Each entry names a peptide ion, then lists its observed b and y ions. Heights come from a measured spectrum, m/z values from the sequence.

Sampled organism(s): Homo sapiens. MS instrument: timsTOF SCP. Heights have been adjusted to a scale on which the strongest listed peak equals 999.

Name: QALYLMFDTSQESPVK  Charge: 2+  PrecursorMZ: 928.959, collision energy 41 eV
313.187;500 = b3
343.234;725 = y3
430.266;999 = y4
476.250;75 = b4
559.309;294 = y5
589.334;459 = b5
720.375;356 = b6
774.399;712 = y7
867.443;150 = b7
982.470;588 = b8
990.474;219 = y9
1083.518;725 = b9
1137.542;376 = y10
1268.583;465 = y11
1381.667;335 = y12

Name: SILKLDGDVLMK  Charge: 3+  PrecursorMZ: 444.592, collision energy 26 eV
391.237;292 = y3
566.326;999 = y10^2+
670.413;617 = b6
777.381;325 = y7
890.465;162 = y8
1018.560;73 = y9

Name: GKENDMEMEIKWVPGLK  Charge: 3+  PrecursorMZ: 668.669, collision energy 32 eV
260.197;999 = y2
315.166;799 = b3
414.261;676 = y7^2+
414.271;552 = y4
535.324;799 = y9^2+
872.905;447 = b15^2+
909.942;970 = y15^2+

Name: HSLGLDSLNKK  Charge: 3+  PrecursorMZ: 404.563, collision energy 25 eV
225.098;567 = b2
275.208;508 = y2
295.187;999 = y5^2+
389.251;703 = y3
395.204;356 = b4
412.219;694 = b8^2+
502.335;652 = y4
508.288;406 = b5
533.288;474 = b10^2+
589.367;584 = y5
623.315;474 = b6
704.394;491 = y6
874.499;677 = y8

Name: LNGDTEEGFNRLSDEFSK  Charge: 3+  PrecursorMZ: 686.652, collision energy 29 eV
228.134;490 = b2
285.156;999 = b3
381.213;549 = y3
400.183;172 = b4
491.254;99 = y8^2+
501.230;457 = b5
510.256;483 = y4
650.320;410 = y11^2+
714.841;787 = y12^2+
759.316;324 = b7
779.363;701 = y13^2+
829.886;999 = y14^2+
887.400;648 = y15^2+
915.911;529 = y16^2+
956.421;622 = b17^2+
972.932;655 = y17^2+
1658.766;60 = y14

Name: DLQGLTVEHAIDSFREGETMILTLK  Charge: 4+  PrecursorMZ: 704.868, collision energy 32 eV
229.118;647 = b2
357.177;375 = b3
361.245;999 = y3
414.198;600 = b4
474.329;473 = y4
527.282;352 = b5
587.413;502 = y5
628.330;150 = b6
718.453;497 = y6
762.908;139 = y13^2+
820.422;560 = y14^2+
1045.533;393 = y18^2+
1145.591;277 = y20^2+

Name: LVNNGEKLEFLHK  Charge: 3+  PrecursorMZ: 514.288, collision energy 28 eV
284.172;819 = y2
397.256;590 = y3
522.298;554 = y8^2+
544.324;66 = y4
664.852;999 = y11^2+
714.386;668 = y12^2+
786.451;114 = y6
1100.610;313 = y9

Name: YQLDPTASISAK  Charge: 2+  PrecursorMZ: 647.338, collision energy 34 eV
292.129;507 = b2
305.182;277 = y3
405.213;231 = b3
418.266;134 = y4
505.298;395 = y5
520.240;287 = b4
576.335;208 = y6
617.293;106 = b5
677.383;249 = y7
718.341;90 = b6
774.436;999 = y8
789.378;90 = b7
876.410;23 = b8
889.463;551 = y9
989.494;83 = b9
1002.547;380 = y10
1130.605;99 = y11

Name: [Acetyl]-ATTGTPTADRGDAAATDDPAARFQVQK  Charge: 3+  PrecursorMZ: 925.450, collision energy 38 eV
474.219;462 = b5
522.801;358 = y9^2+
580.315;999 = y10^2+
794.908;533 = y15^2+
808.363;306 = b17^2+
1044.595;261 = y9
1201.588;216 = y23^2+